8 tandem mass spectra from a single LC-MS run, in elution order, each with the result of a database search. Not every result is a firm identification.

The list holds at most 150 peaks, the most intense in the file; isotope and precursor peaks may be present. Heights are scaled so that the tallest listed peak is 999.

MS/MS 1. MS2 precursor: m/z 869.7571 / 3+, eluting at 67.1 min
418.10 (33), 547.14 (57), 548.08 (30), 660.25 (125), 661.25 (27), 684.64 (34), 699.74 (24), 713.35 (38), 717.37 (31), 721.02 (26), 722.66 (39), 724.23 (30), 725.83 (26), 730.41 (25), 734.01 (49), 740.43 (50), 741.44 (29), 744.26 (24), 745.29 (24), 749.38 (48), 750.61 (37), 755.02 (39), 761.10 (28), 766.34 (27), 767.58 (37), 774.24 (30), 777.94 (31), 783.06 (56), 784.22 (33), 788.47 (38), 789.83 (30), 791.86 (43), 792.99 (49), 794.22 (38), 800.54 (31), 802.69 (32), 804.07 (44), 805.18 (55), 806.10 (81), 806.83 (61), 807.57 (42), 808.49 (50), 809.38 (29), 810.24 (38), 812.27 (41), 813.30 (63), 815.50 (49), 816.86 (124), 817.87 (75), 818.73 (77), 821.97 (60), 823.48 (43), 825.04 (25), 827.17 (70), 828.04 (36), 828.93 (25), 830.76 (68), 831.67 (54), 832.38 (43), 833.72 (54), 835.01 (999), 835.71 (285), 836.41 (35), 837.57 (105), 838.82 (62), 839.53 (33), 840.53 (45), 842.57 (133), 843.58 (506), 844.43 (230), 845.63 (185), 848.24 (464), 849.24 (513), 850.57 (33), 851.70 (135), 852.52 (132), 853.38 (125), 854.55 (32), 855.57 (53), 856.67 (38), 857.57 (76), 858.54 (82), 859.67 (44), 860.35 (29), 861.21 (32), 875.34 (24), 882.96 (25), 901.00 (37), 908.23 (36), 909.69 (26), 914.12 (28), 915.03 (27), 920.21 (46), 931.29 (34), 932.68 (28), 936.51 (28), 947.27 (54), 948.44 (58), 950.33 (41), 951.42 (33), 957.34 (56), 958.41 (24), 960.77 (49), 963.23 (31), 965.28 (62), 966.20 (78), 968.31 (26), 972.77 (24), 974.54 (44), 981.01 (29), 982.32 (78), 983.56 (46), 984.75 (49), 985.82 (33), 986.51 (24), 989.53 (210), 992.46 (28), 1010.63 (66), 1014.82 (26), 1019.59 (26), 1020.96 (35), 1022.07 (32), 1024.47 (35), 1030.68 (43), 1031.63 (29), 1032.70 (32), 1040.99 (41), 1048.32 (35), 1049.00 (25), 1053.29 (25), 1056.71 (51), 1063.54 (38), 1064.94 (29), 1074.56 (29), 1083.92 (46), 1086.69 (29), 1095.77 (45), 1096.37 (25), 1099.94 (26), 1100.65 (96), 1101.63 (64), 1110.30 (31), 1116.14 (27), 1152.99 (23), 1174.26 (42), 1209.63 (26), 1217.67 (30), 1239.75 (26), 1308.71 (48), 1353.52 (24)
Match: not identified
Observed mass: 2606.249 Da

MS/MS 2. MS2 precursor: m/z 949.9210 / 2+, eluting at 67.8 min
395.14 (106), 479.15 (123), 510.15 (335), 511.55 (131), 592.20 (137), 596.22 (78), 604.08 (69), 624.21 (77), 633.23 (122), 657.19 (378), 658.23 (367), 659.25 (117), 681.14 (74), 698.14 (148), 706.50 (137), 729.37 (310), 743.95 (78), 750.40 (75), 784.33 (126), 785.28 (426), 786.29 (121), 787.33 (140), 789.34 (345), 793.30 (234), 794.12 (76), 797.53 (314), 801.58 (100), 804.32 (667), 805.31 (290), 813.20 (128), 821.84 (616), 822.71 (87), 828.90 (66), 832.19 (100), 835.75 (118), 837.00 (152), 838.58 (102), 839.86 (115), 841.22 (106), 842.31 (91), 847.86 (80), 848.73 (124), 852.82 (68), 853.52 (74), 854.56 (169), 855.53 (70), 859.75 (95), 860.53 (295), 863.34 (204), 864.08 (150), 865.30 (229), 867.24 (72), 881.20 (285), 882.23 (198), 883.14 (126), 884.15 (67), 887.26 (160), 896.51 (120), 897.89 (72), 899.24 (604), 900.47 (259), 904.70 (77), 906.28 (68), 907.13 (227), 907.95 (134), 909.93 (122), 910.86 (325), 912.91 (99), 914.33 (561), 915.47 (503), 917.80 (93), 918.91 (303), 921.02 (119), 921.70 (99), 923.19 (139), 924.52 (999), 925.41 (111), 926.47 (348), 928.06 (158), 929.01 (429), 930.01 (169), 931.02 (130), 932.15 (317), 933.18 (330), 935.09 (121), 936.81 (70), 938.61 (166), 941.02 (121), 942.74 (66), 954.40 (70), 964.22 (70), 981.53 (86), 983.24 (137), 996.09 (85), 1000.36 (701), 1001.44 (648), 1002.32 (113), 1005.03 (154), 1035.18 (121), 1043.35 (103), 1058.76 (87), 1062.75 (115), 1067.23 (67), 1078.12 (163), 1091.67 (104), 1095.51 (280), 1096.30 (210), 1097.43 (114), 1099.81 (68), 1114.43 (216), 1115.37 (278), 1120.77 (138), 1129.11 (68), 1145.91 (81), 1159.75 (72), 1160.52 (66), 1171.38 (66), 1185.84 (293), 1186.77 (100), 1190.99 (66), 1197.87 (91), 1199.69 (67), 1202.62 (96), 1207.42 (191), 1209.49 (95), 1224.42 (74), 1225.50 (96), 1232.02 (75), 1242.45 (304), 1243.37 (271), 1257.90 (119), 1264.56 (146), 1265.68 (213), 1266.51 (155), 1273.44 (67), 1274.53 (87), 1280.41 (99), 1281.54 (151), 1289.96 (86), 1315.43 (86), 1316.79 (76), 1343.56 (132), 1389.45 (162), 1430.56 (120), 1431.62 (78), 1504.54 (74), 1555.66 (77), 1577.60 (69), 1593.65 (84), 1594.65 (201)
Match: (+57.02)-FTYDNSNPVFFDGYR
Confidence: 70%
Alternatives: another sequence or form 30%
Observed mass: 1897.827 Da
Peak annotations: 395.14 (y(3)), 510.15 (y(4)), 657.19 (y(5)), 804.32 (y(6)), 1000.36 (y(8)), 1114.43 (y(9)), 1315.43 (y(11)), 1430.56 (y(12)), 1593.65 (y(13)), 797.53 (y(13)^2), 847.86 (y(14)^2), 698.14 (b(5)), 785.28 (b(6)), 899.24 (b(7)), 1242.45 (b(10)), 1389.45 (b(11)), 1504.54 (b(12)), 681.14 (b(5)-NH3), 1224.42 (b(10)-H2O), 941.02 (precursor-H2O^2), 805.31 (y(6) isotope), 1243.37 (b(10) isotope), 1431.62 (y(12) isotope)

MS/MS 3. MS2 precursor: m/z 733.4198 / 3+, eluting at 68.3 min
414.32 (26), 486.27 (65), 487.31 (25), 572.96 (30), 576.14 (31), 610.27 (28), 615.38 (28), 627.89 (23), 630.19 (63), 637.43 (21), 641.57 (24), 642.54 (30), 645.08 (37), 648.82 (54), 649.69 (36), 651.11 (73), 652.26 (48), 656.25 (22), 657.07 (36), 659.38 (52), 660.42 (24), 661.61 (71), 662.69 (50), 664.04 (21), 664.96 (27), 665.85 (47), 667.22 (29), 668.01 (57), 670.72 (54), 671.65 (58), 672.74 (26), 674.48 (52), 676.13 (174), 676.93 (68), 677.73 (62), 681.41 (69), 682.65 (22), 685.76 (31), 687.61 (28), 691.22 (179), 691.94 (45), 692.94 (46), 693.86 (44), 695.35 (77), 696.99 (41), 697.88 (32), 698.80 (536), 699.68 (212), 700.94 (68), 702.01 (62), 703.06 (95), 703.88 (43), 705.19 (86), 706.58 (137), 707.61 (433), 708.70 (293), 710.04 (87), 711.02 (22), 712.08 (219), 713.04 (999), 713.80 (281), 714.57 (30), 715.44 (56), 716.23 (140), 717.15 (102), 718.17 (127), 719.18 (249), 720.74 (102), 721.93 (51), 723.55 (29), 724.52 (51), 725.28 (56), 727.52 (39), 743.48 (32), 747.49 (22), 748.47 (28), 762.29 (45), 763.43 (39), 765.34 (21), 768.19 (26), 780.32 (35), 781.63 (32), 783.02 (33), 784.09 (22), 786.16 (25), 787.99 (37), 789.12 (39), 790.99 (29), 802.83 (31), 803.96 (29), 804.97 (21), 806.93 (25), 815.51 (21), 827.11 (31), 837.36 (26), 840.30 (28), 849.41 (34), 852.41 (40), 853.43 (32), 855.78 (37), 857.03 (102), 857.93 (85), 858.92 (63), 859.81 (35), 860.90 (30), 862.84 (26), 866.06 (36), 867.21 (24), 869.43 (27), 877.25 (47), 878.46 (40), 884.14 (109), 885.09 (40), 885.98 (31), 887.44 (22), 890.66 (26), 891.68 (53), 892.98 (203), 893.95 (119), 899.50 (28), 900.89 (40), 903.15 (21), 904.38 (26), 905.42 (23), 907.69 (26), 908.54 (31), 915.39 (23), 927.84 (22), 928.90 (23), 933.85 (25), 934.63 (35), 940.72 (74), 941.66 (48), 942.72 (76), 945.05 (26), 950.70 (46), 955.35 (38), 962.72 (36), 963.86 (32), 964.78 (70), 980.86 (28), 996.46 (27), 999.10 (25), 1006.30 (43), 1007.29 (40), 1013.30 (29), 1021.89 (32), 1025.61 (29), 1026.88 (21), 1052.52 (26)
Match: (+57.02)-ISRPIAPIFIRDFETLPR
Confidence: 35%
Alternatives: another sequence or form 65%
Observed mass: 2197.238 Da
Peak annotations: 615.38 (y(5)), 892.98 (y(15)^2), 719.18 (b(12)^2), 857.03 (b(14)^2), 884.14 (y(15)-H2O^2), 710.04 (b(12)-H2O^2)

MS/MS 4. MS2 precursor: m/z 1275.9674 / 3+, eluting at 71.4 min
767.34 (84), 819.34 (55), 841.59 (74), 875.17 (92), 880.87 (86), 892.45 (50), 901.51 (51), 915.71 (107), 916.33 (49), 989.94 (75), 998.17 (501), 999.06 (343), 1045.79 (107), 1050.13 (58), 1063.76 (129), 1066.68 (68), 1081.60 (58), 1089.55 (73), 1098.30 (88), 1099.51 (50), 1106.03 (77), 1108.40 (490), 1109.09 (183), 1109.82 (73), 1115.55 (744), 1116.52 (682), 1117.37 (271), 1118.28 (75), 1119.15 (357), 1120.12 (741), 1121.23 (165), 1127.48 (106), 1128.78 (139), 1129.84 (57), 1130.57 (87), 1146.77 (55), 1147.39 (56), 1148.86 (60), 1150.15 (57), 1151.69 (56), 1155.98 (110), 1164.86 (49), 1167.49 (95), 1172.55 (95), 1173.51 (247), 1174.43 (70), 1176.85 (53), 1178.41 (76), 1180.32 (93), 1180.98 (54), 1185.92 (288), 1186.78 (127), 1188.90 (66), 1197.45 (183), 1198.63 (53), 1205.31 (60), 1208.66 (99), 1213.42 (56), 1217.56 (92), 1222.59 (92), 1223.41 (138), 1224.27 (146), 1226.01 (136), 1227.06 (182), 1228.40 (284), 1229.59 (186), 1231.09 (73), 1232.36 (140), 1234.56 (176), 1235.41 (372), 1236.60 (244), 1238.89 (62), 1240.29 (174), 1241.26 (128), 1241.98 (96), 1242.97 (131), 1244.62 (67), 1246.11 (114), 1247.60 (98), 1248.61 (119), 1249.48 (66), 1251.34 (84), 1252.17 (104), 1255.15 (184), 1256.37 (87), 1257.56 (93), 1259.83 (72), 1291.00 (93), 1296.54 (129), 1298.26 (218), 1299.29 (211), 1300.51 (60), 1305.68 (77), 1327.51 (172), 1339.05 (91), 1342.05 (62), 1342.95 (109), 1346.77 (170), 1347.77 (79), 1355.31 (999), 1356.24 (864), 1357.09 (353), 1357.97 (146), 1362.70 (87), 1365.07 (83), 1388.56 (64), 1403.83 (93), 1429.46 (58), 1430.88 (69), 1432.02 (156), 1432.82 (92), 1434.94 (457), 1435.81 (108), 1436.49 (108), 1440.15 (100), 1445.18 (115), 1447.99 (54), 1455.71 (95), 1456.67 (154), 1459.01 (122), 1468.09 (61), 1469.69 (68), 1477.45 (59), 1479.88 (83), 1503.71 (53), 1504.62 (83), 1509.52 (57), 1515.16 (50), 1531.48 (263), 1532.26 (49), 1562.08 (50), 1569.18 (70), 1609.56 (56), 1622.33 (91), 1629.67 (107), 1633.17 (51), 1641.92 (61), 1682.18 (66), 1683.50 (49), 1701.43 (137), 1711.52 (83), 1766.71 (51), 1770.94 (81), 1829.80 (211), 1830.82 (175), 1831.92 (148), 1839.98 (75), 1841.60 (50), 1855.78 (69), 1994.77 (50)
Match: DGLGQSSERELTQEVAEPEEAIVQIPQAGGENTITK via the M+2 peak
Confidence: 75%
Alternatives: DGLGQSSERELTQEVAEPEEAIVQIPQAGGEN(+0.98)TITK via the M+1 peak 10%; another sequence or form 15%
The 1 Da shift has two readings: isotope or deamidation.
Observed mass: 3824.880 Da (M+2 peak)
Peak annotations for the leading candidate: 819.34 (y(8)), 1115.55 (y(11)), 1455.71 (y(14)), 998.17 (y(19)^2), 1098.30 (y(21)^2), 1172.55 (b(11)), 1629.67 (b(15)), 1829.80 (b(17)), 1128.78 (b(21)^2), 1234.56 (b(23)^2), 1355.31 (b(25)^2), 1403.83 (b(26)^2), 1830.82 (b(17) isotope)

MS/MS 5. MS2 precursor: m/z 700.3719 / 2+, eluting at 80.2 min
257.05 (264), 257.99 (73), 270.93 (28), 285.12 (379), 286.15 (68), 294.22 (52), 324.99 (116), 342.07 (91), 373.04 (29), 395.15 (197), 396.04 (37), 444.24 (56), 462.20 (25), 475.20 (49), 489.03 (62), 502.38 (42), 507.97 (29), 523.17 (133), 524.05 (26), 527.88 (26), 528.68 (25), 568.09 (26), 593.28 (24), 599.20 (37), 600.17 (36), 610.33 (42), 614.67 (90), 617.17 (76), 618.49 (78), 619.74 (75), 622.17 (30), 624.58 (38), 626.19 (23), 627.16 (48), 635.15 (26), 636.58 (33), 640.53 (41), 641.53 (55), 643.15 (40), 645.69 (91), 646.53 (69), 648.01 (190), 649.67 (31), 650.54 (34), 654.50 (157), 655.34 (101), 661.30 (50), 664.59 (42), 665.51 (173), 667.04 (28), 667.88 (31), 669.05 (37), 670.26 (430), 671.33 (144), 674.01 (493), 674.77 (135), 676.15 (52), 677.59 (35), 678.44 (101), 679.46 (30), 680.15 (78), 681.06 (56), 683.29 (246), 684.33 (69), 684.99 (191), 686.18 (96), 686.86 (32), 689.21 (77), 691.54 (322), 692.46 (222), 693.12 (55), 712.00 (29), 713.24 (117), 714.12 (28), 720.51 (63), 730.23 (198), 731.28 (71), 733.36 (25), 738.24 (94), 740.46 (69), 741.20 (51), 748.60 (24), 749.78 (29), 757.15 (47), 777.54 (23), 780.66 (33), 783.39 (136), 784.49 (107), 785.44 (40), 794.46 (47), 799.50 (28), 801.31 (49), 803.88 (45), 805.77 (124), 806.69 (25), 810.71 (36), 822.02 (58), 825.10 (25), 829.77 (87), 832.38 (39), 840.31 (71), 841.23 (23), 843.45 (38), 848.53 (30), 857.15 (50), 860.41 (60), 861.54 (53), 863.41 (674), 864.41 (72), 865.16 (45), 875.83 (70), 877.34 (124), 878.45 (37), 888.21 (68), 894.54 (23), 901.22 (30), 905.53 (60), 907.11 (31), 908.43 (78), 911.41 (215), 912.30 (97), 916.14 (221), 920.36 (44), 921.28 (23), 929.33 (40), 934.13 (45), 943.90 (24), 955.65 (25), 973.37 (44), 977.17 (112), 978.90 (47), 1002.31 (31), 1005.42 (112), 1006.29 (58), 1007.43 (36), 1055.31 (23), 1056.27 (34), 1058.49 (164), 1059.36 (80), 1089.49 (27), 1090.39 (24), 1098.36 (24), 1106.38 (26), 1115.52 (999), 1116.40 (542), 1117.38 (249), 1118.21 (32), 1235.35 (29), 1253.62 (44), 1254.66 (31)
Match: (+57.02)-NLGFQIFQTFK
Confidence: 65%
Alternatives: another sequence or form 35%
Observed mass: 1398.729 Da
Peak annotations: 395.15 (y(3)), 523.17 (y(4)), 670.26 (y(5)), 783.39 (y(6)), 911.41 (y(7)), 1058.49 (y(8)), 1115.52 (y(9)), 614.67 (y(10)^2), 285.12 (b(2)), 342.07 (b(3)), 617.17 (b(5)), 730.23 (b(6)), 877.34 (b(7)), 1005.42 (b(8)), 1253.62 (b(10)), 324.99 (b(3)-NH3), 599.20 (b(5)-H2O), 713.24 (b(6)-NH3), 1089.49 (b(9)-NH3), 257.05 (a(2)), 691.54 (precursor-H2O^2), 396.04 (y(3) isotope), 524.05 (y(4) isotope), 671.33 (y(5) isotope), 714.12 (b(6)-NH3 isotope), 731.28 (b(6) isotope), 878.45 (b(7) isotope), 912.30 (y(7) isotope), 1006.29 (b(8) isotope), 1059.36 (y(8) isotope), 1116.40 (y(9) isotope), 1254.66 (b(10) isotope)

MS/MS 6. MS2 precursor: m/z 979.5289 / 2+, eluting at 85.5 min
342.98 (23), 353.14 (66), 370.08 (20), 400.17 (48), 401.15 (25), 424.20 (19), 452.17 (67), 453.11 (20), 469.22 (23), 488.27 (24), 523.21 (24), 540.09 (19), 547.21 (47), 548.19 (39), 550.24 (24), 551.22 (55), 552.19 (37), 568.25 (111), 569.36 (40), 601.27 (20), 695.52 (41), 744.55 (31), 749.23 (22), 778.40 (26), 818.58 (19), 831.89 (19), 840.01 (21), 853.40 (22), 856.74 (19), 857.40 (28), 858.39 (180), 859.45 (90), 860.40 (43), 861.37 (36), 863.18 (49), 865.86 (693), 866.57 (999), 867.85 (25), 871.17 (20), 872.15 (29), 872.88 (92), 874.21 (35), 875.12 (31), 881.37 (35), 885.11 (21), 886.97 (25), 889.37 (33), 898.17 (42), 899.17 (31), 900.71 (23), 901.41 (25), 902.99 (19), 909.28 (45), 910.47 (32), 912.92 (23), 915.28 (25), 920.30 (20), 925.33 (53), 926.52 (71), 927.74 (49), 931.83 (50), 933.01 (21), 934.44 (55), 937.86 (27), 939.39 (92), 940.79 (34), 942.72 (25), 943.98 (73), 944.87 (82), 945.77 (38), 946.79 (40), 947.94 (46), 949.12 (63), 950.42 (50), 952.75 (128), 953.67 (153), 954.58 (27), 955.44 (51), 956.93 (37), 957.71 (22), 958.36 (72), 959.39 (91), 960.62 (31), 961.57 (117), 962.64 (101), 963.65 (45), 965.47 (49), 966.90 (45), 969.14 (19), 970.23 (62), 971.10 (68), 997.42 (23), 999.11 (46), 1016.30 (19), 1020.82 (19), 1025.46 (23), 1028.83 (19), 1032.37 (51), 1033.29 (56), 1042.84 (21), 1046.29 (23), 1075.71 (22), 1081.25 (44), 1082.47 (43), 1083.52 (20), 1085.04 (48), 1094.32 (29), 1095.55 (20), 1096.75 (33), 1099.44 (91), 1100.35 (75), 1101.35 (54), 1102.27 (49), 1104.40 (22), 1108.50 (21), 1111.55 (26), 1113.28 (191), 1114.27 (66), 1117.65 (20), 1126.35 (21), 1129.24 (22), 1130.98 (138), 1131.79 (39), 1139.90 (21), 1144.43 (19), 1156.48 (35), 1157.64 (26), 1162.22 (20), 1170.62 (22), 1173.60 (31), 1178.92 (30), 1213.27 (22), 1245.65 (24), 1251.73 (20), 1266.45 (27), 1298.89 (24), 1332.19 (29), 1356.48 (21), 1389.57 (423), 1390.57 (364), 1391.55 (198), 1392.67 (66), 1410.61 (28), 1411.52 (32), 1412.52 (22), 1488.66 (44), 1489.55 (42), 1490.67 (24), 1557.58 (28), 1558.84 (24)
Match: not identified
Observed mass: 1957.043 Da

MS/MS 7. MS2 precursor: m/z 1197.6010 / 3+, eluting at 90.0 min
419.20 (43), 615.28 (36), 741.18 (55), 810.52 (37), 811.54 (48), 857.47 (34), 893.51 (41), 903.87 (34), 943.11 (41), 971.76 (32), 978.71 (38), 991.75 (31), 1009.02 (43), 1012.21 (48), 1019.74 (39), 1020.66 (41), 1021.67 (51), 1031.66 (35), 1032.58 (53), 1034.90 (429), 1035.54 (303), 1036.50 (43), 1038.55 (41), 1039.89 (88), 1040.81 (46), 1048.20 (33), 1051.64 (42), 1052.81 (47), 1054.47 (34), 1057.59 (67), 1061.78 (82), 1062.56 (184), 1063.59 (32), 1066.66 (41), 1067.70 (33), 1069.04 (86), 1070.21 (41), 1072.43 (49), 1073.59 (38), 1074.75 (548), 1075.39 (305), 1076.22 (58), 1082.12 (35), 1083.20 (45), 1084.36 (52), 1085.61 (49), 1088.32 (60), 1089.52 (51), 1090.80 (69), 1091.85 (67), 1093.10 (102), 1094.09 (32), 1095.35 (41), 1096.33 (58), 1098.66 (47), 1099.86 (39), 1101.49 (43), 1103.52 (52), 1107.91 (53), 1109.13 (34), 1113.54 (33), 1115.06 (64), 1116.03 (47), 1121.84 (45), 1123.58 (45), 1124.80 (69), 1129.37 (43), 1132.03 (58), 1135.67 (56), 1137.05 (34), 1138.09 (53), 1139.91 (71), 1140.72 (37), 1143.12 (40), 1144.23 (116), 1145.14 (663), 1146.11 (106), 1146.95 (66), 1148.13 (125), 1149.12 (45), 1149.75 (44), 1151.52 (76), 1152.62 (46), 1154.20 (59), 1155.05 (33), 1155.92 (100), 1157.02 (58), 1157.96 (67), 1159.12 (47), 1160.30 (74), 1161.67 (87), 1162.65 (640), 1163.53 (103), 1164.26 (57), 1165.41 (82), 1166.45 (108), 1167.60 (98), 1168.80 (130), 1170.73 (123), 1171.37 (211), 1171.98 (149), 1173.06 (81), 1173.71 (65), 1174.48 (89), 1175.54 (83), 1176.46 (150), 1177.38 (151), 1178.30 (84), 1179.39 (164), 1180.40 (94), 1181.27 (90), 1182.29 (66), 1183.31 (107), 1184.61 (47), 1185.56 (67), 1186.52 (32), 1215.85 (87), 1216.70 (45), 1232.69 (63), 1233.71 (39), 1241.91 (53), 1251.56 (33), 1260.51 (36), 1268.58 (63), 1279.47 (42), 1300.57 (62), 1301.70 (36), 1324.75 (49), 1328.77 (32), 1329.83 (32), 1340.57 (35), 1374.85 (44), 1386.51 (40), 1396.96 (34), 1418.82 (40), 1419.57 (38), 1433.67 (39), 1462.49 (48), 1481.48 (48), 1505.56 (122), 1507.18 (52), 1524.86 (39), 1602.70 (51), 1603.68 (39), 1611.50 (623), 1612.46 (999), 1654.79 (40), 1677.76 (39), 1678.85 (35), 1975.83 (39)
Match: GTPIPDSSSTLASGEFTGVKELDDISQEIAQLQR via the M+1 peak
Confidence: 30%
Alternatives: another sequence or form 70%
Observed mass: 3589.781 Da (M+1 peak)
Peak annotations: 615.28 (y(5)), 857.47 (y(7)), 1072.43 (y(9)), 1185.56 (y(10)), 1300.57 (y(11)), 1374.85 (y(25)^2), 1505.56 (y(28)^2), 1611.50 (y(30)^2), 1074.75 (y(30)^3), 1038.55 (b(11)-H2O), 1073.59 (y(9) isotope), 1186.52 (y(10) isotope), 1301.70 (y(11) isotope)

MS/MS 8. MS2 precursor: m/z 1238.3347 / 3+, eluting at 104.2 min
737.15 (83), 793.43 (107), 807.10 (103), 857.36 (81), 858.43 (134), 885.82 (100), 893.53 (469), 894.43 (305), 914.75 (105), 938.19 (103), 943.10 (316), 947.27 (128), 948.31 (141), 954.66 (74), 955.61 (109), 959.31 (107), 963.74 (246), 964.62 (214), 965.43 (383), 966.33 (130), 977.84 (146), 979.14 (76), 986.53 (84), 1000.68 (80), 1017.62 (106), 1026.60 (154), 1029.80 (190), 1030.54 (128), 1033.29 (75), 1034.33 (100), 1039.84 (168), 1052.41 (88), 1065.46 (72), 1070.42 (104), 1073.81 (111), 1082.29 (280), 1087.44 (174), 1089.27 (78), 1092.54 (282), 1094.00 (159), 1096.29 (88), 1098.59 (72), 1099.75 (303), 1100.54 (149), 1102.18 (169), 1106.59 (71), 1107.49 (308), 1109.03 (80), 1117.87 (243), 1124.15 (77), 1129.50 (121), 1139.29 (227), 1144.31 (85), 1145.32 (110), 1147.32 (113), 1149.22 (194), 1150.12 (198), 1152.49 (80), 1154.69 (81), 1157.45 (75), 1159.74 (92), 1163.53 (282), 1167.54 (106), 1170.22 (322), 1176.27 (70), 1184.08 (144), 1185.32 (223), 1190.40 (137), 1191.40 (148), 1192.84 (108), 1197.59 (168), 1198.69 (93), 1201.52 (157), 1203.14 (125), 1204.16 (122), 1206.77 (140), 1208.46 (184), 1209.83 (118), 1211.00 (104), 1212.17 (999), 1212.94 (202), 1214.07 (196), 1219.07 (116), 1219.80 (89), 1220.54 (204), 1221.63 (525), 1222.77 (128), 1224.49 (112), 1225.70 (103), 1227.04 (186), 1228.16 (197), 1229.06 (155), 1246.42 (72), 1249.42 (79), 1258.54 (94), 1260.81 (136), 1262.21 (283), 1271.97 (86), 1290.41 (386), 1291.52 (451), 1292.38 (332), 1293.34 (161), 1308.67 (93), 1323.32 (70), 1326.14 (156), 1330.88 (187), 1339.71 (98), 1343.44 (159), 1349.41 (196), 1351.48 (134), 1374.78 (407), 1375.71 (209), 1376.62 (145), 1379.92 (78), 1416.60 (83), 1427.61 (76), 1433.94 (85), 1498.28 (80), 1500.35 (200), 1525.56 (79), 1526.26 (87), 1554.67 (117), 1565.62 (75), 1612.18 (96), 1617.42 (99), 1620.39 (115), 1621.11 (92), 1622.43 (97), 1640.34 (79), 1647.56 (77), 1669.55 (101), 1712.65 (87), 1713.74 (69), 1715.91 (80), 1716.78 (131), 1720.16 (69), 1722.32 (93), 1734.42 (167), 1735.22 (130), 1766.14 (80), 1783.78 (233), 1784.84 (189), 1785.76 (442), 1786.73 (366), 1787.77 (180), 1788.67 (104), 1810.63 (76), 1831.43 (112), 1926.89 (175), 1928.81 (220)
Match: ASHIQLDSLPEVPLLVDVPC(+57.02)LSAQLDDSILN(+0.98)IVK
Confidence: 50%
Alternatives: ASHIQLDSLPEVPLLVDVPC(+57.02)LSAQLDDSILNIVK via the M+1 peak 25%; ASHIQLDSLPEVPLLVDVPC(+57.02)LSAQ(+0.98)LDDSILNIVK 20%
Observed mass: 3711.982 Da
Peak annotations for the leading candidate: 1258.54 (y(11)), 1416.60 (y(13)), 943.10 (y(17)^2), 1107.49 (y(20)^2), 1212.17 (y(22)^2), 1326.14 (y(24)^2), 1374.78 (y(25)^2), 965.43 (b(9)), 1191.40 (b(11)), 1290.41 (b(12)), 1926.89 (b(18)), 1092.54 (b(20)^2), 1149.22 (b(21)^2), 1192.84 (b(22)^2), 1228.16 (b(23)^2), 1620.39 (b(30)^2), 1734.42 (b(32)^2), 1783.78 (b(33)^2), 1163.53 (y(21)^2 or a(11)), 966.33 (b(9) isotope)

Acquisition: Proteins were subjected to digestion with trypsin. Note that fragmentation was by CID. Fragment masses are of low resolution, good to about 0.5 m/z.